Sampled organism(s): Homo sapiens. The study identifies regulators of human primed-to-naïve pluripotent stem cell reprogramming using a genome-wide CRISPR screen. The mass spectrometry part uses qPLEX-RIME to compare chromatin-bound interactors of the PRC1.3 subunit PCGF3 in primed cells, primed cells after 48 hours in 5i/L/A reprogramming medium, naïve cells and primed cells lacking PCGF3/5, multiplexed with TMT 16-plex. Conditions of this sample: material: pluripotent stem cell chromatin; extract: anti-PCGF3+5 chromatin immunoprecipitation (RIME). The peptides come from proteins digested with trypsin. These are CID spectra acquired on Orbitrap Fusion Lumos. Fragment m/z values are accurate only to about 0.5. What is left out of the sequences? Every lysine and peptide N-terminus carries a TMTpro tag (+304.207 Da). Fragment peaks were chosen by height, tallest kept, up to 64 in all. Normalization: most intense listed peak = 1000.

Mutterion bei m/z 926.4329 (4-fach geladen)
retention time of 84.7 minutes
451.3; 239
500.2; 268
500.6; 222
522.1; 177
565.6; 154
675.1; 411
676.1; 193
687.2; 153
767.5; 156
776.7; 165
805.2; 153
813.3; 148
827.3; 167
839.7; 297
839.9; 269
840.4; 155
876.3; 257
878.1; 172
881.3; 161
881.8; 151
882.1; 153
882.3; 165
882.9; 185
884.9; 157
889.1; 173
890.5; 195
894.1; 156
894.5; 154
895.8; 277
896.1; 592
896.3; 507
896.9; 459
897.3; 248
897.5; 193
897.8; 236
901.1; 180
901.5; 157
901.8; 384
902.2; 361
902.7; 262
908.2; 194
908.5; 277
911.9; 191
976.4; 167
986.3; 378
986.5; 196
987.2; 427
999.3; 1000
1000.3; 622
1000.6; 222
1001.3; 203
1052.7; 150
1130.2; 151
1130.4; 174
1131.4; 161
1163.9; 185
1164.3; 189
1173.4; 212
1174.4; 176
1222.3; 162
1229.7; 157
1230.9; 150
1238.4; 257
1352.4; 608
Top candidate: unidentified
Precursor neutral mass: 3701.702 Da